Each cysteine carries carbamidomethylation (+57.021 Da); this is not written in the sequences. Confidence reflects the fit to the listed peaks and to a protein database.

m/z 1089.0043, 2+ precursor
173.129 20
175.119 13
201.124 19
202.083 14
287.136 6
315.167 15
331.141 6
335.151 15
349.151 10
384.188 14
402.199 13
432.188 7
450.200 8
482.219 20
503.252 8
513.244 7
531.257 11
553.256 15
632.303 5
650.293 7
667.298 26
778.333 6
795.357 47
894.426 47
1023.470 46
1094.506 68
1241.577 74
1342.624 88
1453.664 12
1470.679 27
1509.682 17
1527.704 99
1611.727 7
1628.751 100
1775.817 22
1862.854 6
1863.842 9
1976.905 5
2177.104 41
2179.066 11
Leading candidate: TVNSFTGQTFAEVQNAFCR [99%]
PTMs: only the fixed ones
Elemental formula: C94H141N27O31S
Calculated monoisotopic mass: 2176.0008 Da
Precursor error: -3.1 ppm
Matched intensity: 92%
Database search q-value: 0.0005
Organism: Streptomyces rimosus
Observed mass: 2175.994 Da
Termini: one end was not made by the enzyme
Peak identities: a2 = 173.129, y1 = 175.119, b2 = 201.124, internal NS = 202.083, internal TGQ = 287.136, b3 = 315.167, internal NSF-H2O = 331.141, y2 = 335.151, internal NSF = 349.151, b4-H2O = 384.188, b4 = 402.199, internal NSFT = 450.200, y3 = 482.219, b5-H2O = 531.257, y4 = 553.256, b6-H2O = 632.303, y5 = 667.298, y6-NH3 = 778.333, y6 = 795.357, y7 = 894.426, y8 = 1023.470, y9 = 1094.506, y10 = 1241.577, y11 = 1342.624, y12-NH3 = 1453.664, y12 = 1470.679, y13-H2O = 1509.682, y13 = 1527.704, y14-NH3 = 1611.727, y14 = 1628.751, y15 = 1775.817, y16 = 1862.854, y16 M+1 = 1863.842, y17 = 1976.905

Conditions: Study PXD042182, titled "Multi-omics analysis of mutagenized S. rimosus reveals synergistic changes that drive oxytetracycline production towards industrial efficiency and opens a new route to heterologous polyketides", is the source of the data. Taxonomy: Streptomyces rimosus subsp. rimosus. Conditions of this sample: material: cells. Cleavage enzyme: trypsin. For these measurements the instrument was Q Exactive HF. Where isotope peaks gave a fragment's charge, it was converted to its singly charged m/z.